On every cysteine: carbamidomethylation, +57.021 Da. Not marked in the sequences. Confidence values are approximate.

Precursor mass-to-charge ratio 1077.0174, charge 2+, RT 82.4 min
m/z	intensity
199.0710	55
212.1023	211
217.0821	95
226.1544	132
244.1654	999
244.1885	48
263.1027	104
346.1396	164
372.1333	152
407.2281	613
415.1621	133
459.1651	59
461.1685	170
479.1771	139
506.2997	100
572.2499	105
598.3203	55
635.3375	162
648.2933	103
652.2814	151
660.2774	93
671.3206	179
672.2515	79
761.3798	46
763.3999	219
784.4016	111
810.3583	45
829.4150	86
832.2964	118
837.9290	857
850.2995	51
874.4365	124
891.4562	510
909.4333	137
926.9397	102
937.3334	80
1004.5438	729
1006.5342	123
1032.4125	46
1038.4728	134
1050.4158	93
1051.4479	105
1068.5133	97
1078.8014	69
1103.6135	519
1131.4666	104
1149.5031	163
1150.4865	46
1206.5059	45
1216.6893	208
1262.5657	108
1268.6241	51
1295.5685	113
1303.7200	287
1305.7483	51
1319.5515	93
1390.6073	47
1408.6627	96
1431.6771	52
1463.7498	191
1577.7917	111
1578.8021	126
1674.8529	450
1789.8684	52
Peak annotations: {"b2-H2O": 199.0710, "int. PN": 212.1023, "b2": 217.0821, "y2-H2O": 226.1544, "y2": 244.1654, "int. FD": 263.1027, "b3-H2O": 346.1396, "int. PNC": 372.1333, "y3": 407.2281, "int. PNCS": 459.1651, "b4-H2O": 461.1685, "b4": 479.1771, "y4": 506.2997, "int. PNCSL": 572.2499, "y5": 635.3375, "int. PNCSLV": 671.3206, "b6-H2O": 672.2515, "y6": 763.3999, "y14-NH3 2+": 829.4150, "b7-H2O": 832.2964, "y14 2+": 837.9290, "b7": 850.2995, "y7-NH3": 874.4365, "y7": 891.4562, "b8": 937.3334, "y8": 1004.5438, "b9-H2O": 1032.4125, "b9": 1050.4158, "prec-NH3 2+": 1068.5133, "y9": 1103.6135, "b10-H2O": 1131.4666, "b10": 1149.5031, "y10": 1216.6893, "b11": 1262.5657, "y11": 1303.7200, "b12": 1390.6073, "y12": 1463.7498, "y13": 1577.7917, "y13 isotope": 1578.8021, "y14": 1674.8529, "y15": 1789.8684}
Proposed peptide: ESFDPNCSLVIQQEVYPK
Confidence: firm, 99%
Mods: only the fixed ones
Elemental formula: C95H145N23O32S
Calculated mass: 2152.0147 Da
Intensity explained: 82%
Protein's organism: Homo sapiens
Order taken from the database: E1-S2, P17-K18

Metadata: Biological source: Homo sapiens. Sample conditions: strain: U2OS; treatment: hydroxyurea; time: 2 h; extract: His10-SUMO-2 conjugate purification (denaturing). The protease used was trypsin. Peptides were fragmented with HCD.